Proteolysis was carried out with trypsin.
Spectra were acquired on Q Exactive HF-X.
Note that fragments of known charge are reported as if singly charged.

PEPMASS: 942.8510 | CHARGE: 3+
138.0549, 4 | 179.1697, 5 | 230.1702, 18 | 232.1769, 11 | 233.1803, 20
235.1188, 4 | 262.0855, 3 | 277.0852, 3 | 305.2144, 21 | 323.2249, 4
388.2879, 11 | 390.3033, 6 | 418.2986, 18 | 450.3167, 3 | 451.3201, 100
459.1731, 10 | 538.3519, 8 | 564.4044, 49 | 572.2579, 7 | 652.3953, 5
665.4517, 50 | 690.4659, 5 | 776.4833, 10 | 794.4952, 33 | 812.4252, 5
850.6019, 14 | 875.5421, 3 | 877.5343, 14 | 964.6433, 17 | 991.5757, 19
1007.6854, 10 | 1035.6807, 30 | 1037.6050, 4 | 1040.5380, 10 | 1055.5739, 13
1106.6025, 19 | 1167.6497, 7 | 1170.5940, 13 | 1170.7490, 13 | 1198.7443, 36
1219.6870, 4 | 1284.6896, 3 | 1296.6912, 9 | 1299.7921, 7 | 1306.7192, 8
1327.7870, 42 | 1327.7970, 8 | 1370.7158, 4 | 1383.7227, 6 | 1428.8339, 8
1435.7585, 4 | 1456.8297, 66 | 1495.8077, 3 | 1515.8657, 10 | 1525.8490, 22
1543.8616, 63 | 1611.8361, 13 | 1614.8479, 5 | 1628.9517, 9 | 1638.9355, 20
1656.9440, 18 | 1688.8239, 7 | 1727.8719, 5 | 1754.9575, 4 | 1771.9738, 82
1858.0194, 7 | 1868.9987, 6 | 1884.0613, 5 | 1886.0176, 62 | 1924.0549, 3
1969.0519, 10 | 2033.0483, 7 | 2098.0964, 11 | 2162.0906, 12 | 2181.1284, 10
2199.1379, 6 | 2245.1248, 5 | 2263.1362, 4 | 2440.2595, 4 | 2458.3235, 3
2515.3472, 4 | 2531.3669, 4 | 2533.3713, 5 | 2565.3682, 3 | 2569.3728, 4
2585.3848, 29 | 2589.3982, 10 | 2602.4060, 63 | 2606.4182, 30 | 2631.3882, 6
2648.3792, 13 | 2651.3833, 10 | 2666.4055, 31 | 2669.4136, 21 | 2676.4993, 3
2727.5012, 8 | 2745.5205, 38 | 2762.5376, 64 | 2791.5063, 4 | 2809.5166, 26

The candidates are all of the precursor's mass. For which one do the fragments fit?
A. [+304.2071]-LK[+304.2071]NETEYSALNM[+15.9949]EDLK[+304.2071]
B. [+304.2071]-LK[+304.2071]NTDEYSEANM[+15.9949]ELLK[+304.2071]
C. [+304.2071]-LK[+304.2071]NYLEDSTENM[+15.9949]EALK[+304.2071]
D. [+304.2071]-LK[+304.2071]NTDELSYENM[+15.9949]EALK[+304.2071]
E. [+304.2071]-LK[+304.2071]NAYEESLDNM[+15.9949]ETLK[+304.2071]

E, which is [+304.2071]-LK[+304.2071]NAYEESLDNM[+15.9949]ETLK[+304.2071].

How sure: 99%
Fragment matches:
262.09 → int. NM[+15.9949]
277.09 → int. M[+15.9949]E
305.21 → intact tag
390.30 → a1
418.30 → b1
451.32 → y1
564.40 → y2
665.45 → y3
776.48 → y4-H2O
794.50 → y4
850.60 → b2
877.53 → y5-CH4SO
964.64 → b3
991.58 → y6-CH4SO
1007.69 → a4
1035.68 → b4
1055.57 → y6
1106.60 → y7-CH4SO
1170.59 → y7
1170.75 → a5
1198.74 → b5
1219.69 → y8-CH4SO
1299.79 → a6
1306.72 → y9-CH4SO
1327.79 → b6
1370.72 → y9
1428.83 → a7
1435.76 → y10-CH4SO
1456.83 → b7
1515.87 → a8
1525.85 → b8-H2O
1543.86 → b8
1628.95 → a9
1638.94 → b9-H2O
1656.94 → b9
1727.87 → y12-CH4SO
1754.96 → b10-NH3
1771.97 → b10
1858.02 → a11
1869.00 → b11-NH3
1886.02 → b11
1969.05 → b12-CH4SO
2033.05 → b12
2098.10 → b13-CH4SO
2162.09 → b13
2199.14 → b14-CH4SO
2245.12 → b14-H2O
2263.14 → b14